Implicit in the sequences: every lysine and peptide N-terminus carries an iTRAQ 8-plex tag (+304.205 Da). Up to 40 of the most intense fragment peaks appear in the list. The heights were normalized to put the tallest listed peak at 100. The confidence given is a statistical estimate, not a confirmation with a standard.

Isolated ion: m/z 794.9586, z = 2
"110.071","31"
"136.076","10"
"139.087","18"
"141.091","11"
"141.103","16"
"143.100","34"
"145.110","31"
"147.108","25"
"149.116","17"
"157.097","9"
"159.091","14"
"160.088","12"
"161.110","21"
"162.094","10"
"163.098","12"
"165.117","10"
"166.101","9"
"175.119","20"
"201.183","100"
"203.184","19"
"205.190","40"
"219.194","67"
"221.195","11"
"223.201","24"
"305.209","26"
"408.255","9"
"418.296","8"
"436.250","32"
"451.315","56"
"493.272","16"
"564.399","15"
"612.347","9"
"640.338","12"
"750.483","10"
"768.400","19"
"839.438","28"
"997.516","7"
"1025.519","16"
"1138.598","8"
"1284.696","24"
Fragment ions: Imm-W (159.091), cleaved tag (305.209), a1 (408.255), b1 (436.250), y1 (451.315), b2 (493.272), y2 (564.399), a3 (612.347), b3 (640.338), y3 (750.483), b4 (768.400), b5 (839.438), a6 (997.516), b6 (1025.519), b7 (1138.598)
Assignment: MGFQAWLK, confident
Mods: only the fixed ones
Explained intensity: 32%
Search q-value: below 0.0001
Order not fixed by the main ion series: none

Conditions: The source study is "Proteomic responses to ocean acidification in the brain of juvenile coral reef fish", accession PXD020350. In terms of species, the sample is from Acanthochromis polyacanthus. Sample details: material: whole brain; time: juvenile, 5 weeks old; extract: protein, tryptic peptides, SCX fractionated; mixed channels: control and elevated CO2 (short-term, long-term, inter-generational) for sensitive and tolerant parental phenotypes. For digestion, trypsin was used. Source instrument: Q Exactive HF.